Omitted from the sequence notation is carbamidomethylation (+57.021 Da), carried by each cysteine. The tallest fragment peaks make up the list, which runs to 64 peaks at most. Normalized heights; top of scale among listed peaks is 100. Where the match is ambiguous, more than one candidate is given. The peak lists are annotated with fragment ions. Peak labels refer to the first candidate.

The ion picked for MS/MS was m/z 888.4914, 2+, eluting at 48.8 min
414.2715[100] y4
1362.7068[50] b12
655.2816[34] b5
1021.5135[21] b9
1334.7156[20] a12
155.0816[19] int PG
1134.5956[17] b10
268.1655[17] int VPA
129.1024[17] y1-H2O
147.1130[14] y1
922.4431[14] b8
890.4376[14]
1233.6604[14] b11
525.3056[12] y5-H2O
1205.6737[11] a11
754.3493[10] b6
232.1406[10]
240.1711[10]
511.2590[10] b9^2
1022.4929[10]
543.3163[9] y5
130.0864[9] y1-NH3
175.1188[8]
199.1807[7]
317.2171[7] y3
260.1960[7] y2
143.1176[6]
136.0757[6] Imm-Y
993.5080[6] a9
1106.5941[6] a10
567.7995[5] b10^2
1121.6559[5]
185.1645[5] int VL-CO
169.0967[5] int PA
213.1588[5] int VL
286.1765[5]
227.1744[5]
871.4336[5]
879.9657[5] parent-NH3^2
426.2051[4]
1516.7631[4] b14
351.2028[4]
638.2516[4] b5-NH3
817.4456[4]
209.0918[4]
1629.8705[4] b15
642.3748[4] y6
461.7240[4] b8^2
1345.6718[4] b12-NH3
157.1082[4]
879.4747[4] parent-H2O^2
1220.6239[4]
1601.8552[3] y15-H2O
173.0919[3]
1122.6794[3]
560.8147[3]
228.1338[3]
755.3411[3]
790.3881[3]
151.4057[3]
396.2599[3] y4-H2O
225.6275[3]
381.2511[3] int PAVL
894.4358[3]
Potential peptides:
  RYYGDVPAVLVEPGIK (confidence 0.99)
Mods: none
Molecular formula: C83H130N20O23
Mass error: +3.6 ppm
Bond coverage: 10 of 15
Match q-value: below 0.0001
Organism: Streptomyces peucetius
Neutral mass: 1774.968 Da

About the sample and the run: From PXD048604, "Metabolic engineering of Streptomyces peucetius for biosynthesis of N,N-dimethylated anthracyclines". The sample was taken from Streptomyces peucetius subsp. caesius. Proteins were proteolysed with trypsin. Instrument: Q Exactive HF, HCD.